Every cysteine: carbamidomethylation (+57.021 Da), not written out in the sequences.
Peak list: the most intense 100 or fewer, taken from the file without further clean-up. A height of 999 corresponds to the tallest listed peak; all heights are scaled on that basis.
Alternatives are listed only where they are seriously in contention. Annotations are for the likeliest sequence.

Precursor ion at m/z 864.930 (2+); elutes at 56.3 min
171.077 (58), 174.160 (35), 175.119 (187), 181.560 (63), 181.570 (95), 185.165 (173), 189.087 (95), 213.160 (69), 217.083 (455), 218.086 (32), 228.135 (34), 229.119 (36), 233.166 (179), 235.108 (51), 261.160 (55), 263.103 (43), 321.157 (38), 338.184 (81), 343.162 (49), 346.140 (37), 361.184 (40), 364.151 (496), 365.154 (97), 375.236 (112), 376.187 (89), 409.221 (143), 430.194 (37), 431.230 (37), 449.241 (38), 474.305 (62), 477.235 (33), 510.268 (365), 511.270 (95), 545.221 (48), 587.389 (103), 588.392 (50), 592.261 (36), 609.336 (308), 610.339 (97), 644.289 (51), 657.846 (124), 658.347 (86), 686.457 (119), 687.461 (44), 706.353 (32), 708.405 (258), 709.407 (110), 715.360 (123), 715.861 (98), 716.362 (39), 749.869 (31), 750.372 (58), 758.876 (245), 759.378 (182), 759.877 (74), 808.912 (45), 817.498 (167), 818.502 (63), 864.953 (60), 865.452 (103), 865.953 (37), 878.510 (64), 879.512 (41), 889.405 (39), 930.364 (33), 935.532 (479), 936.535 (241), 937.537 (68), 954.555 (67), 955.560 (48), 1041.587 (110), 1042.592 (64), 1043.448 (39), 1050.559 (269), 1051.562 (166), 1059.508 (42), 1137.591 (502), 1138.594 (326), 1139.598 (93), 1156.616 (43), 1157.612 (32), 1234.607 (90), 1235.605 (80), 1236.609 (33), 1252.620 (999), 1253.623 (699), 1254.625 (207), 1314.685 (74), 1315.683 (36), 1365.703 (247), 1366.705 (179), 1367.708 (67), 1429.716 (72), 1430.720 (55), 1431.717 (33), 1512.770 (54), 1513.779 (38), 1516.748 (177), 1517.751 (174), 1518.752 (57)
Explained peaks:
  175.119 y(1)
  338.184 y(2)
  409.221 y(3)
  510.268 y(4)
  609.336 y(5)
  708.405 y(6)
  878.510 y(7)
  935.532 y(8)
  1050.559 y(9)
  1137.591 y(10)
  1252.620 y(11)
  1365.703 y(12)
  1512.770 y(13)
  217.083 b(2)
  364.151 b(3)
  477.235 b(4)
  592.261 b(5)
  321.157 y(2)-NH3
  1234.607 y(11)-H2O
  346.140 b(3)-H2O
  189.087 a(2)
  449.241 a(4)
  228.135 internal GK(ac)
  229.119 internal ID
  233.166 internal FI-CO
  235.108 internal AY
  261.160 internal FI
  263.103 internal DF
  343.162 internal DGK(ac)
  376.187 internal DFI
  430.194 internal SDGK(ac)
  218.086 b(2) isotope
  365.154 b(3) isotope
  511.270 y(4) isotope
  610.339 y(5) isotope
  709.407 y(6) isotope
  879.512 y(7) isotope
  936.535 y(8) isotope
  937.537 y(8) 2nd isotope
  1051.562 y(9) isotope
  1138.594 y(10) isotope
  1139.598 y(10) 2nd isotope
  1235.605 y(11)-H2O isotope
  1236.609 y(11)-H2O 2nd isotope
  1253.623 y(11) isotope
  1254.625 y(11) 2nd isotope
  1366.705 y(12) isotope
  1367.708 y(12) 2nd isotope
  1513.779 y(13) isotope
Suggested sequence: TDFIDSDGK(ac)VVTAYR
Estimated confidence: 0.99
Modifications: acetylation on K9; Calculated mass: 1727.8366 Da; Explained intensity: 68%; Bonds covered: 13 of 14; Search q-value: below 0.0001; Organism: Saccharomyces cerevisiae; Residues whose order the peaks leave open: T1-D2

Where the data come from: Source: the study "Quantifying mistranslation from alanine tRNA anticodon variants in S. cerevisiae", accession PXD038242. The sample analysed here came from Saccharomyces cerevisiae. The sample: material: cells; medium: medium lacking leucine and uracil. The digest was prepared with trypsin. Note that the data were acquired on Orbitrap Eclipse with HCD fragmentation.